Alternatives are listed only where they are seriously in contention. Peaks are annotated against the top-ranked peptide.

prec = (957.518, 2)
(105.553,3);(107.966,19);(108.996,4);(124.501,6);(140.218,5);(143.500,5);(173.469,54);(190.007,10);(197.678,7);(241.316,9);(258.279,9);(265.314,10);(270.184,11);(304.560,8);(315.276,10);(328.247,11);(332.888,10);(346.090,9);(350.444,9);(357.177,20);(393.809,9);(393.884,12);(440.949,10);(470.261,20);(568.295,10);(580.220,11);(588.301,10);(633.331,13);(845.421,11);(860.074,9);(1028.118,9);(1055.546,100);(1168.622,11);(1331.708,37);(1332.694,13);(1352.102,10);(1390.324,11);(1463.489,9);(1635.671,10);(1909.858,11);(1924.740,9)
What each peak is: {"y4": 633.331, "y6 +PD": 845.421, "y8 +PL": 1055.546, "y9 +I": 1168.622, "y10 +Y": 1331.708, "b3 +LDQ": 357.177, "b4 +L": 470.261}
Suggested sequence: LDQLIYIPLPDEK(gg)SR (0.99)
Mods: a diglycine remnant of ubiquitin on K13
Formula: C86H140N22O27
Species: Mus musculus
Order not fixed by the main ion series: L1-Q3, P8-L9, P10-D11, E12-R15

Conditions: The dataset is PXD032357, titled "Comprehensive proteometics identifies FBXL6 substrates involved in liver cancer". Sample source (organism): Mus musculus. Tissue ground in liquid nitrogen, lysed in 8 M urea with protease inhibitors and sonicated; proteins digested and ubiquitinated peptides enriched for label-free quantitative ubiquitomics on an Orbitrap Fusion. Recorded for this sample: material: liver tissue; health: tumour-adjacent tissue. The peptides come from proteins digested with trypsin. Instrument = Orbitrap Fusion; fragmentation = HCD.